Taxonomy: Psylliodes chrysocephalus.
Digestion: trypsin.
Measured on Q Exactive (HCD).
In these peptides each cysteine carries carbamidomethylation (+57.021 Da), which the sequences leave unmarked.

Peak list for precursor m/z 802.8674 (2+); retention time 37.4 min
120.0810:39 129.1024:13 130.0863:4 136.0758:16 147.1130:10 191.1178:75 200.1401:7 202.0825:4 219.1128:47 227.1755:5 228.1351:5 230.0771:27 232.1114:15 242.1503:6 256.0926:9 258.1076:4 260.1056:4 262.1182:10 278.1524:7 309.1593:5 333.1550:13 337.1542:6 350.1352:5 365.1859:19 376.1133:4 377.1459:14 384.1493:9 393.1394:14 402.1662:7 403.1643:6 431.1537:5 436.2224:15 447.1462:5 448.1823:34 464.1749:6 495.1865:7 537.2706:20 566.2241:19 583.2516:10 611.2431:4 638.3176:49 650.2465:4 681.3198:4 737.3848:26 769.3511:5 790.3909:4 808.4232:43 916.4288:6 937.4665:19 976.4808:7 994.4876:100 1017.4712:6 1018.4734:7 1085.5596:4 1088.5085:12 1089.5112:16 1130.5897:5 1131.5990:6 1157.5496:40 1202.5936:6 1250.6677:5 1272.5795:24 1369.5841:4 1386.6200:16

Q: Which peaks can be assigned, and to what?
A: 120.0810 = imm F, 129.1024 = y1-H2O+, 130.0863 = y1-NH3+, 136.0758 = imm Y, 147.1130 = y1+, 191.1178 = a2+, 202.0825 = int ND-CO, 219.1128 = b2+, 230.0771 = int ND, 258.1076 = int GEA, 262.1182 = int FN, 278.1524 = y2+, 333.1550 = b3+, 350.1352 = int YGE, 365.1859 = y3+, 377.1459 = int FND, 393.1394 = int NDY, 431.1537 = b4-NH3+, 436.2224 = y4+, 448.1823 = b4+, 537.2706 = y5+, 583.2516 = a5+, 611.2431 = b5+, 638.3176 = y6+, 737.3848 = y7+, 808.4232 = y8+, 937.4665 = y9+, 976.4808 = y10-H2O+, 994.4876 = y10+, 1157.5496 = y11+, 1272.5795 = y12+, 1369.5841 = y13-NH3+, 1386.6200 = y13+

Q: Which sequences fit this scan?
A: AFNDYGEAVTTASMK
Confidence: high, 99%
Other candidates: none in contention

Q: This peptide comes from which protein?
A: Titin (PSYICH_LOCUS13344, A0A9P0D1M7), residues 3459 to 3473.

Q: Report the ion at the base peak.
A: That peak, m/z 994.4876, is y10+: the last 10 residues (GEAVTTASMK), charge 1+.